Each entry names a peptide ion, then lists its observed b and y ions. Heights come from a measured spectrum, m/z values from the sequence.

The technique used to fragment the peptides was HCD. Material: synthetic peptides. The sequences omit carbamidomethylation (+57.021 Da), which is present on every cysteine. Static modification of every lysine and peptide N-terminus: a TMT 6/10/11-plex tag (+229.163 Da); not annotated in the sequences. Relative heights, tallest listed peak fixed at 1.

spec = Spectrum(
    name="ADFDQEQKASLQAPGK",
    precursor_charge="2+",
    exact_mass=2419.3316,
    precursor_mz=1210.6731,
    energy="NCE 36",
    masses=[301.207,376.276,416.234,433.297,530.350,601.387,678.330,729.446,789.912,806.388,842.530,872.012,910.483,929.562,935.431,946.002,1000.599,1420.747,1578.816],
    heights=[0.060,0.240,0.220,0.090,1.000,0.290,0.250,0.120,0.070,0.090,0.080,0.140,0.210,0.150,0.110,0.090,0.080,0.080,0.090],
    label=["b1","y1","b2","y2","y3","y4","b4","y5","b10++","b5","y6","y12++","b12++","y7","b6","b13++","y8","b8","b10"]
)

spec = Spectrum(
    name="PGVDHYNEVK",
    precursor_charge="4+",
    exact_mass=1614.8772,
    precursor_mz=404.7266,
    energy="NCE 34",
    masses=[238.176,376.276,449.735,475.344,506.756,571.277,604.387,645.338,718.430],
    heights=[0.010,1.000,0.160,0.480,0.080,0.080,0.130,0.020,0.140],
    label=["y2++","y1","b6++","y2","b7++","b8++","y3","y9++","y4"]
)

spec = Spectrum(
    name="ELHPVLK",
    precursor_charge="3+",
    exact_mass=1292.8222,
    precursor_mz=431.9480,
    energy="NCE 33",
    masses=[305.182,343.244,353.708,359.213,376.276,403.242,472.297,489.360,588.428,609.356,685.481],
    heights=[0.170,0.180,0.050,0.260,0.300,0.040,0.580,1.000,0.260,0.460,0.150],
    label=["b3++","y4++","b4++","b1","y1","b5++","b2","y2","y3","b3","y4"]
)

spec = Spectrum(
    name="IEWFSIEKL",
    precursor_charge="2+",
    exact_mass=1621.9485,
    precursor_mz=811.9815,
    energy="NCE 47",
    masses=[343.254,472.297,489.360,618.402,658.376,731.486,805.445,818.518,892.477,965.587,1005.561,1134.603,1151.666],
    heights=[0.620,1.000,0.200,0.150,0.280,0.050,0.150,0.080,0.130,0.030,0.010,0.010,0.010],
    label=["b1","b2","y2","y3","b3","y4","b4","y5","b5","y6","b6","b7","y7"]
)

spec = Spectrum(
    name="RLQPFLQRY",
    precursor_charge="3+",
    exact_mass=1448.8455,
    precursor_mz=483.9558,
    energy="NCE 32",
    masses=[182.081,314.211,412.227,436.271,466.241,492.813,499.355,556.843,579.325,726.393,823.446],
    heights=[0.143,0.286,0.286,0.571,0.286,0.857,0.428,0.714,0.857,0.428,1.000],
    label=["y1","b3++","y6++","b5++","y3","b6++","b2","b7++","y4","y5","y6"]
)

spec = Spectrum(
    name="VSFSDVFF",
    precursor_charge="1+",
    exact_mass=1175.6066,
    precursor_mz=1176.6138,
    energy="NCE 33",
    masses=[313.155,329.239,416.271,563.339,650.371,765.398,864.466,1011.535],
    heights=[0.040,0.390,0.310,0.170,0.100,1.000,0.180,0.060],
    label=["y2","b1","b2","b3","b4","b5","b6","b7"]
)